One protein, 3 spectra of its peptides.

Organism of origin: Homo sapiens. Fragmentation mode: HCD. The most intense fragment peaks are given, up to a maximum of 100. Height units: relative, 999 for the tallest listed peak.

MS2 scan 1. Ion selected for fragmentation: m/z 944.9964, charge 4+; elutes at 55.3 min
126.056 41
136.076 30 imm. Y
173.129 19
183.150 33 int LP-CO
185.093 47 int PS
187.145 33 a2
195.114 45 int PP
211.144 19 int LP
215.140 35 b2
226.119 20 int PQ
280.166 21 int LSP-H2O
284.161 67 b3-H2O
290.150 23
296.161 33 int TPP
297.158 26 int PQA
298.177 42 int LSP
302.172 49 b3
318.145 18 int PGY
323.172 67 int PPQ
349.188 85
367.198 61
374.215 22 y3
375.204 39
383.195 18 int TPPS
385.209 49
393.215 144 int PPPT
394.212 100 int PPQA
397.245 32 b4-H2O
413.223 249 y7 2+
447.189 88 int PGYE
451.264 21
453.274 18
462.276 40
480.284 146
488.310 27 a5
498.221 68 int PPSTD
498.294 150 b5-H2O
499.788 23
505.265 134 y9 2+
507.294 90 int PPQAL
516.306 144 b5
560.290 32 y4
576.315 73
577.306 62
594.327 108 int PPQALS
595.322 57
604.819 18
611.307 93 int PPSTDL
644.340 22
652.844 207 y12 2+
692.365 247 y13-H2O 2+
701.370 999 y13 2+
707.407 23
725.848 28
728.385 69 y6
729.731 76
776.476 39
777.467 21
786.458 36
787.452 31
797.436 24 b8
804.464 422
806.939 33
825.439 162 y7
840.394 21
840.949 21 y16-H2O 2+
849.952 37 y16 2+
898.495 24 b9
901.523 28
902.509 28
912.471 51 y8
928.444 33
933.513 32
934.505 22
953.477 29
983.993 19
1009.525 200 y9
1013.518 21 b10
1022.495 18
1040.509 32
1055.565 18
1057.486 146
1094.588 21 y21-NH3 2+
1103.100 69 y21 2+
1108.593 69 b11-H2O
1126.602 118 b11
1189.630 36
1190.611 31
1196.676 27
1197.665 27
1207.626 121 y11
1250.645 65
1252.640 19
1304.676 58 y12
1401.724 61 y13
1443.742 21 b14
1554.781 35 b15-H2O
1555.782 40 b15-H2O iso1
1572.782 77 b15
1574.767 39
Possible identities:
  TLSLTPPSTDLPGYEPPQALSPLPPPTPSPPAWQAR, 0.99

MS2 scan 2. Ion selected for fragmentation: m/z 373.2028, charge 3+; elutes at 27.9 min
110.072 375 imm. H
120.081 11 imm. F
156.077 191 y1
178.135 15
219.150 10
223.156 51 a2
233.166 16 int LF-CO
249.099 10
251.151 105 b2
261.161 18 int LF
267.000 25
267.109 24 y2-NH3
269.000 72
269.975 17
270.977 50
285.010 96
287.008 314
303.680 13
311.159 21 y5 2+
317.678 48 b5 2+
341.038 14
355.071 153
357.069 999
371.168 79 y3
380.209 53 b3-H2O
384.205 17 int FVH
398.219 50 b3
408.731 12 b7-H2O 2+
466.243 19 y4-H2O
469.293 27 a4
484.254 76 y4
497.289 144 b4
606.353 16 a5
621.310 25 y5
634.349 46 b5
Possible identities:
  HLFVHISQH, 0.99

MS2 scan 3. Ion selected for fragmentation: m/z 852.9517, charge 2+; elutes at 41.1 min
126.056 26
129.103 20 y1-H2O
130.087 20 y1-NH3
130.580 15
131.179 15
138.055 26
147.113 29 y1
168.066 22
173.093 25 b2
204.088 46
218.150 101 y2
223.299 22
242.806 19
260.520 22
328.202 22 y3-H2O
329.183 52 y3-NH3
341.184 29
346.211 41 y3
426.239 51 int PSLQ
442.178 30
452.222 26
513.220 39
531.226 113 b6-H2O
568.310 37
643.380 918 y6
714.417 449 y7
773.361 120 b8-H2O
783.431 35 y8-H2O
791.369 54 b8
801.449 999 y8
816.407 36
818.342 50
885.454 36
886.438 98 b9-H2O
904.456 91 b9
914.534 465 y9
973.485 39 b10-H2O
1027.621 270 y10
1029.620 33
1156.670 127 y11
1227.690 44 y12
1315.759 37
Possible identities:
  ATMSSAQ[Deamidated]LISAPSLQAK, 0.99

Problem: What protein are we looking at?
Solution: Transcriptional enhancer factor TEF-4 (TEAD2, Q15562).

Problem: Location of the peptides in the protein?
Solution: ATMSSAQLISAPSLQAK (133-149), TLSLTPPSTDLPGYEPPQALSPLPPPTPSPPAWQAR (186-221), HLFVHISQH (249-257).

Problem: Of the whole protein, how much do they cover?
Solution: Residue count: 62 covered of 447 total (14%).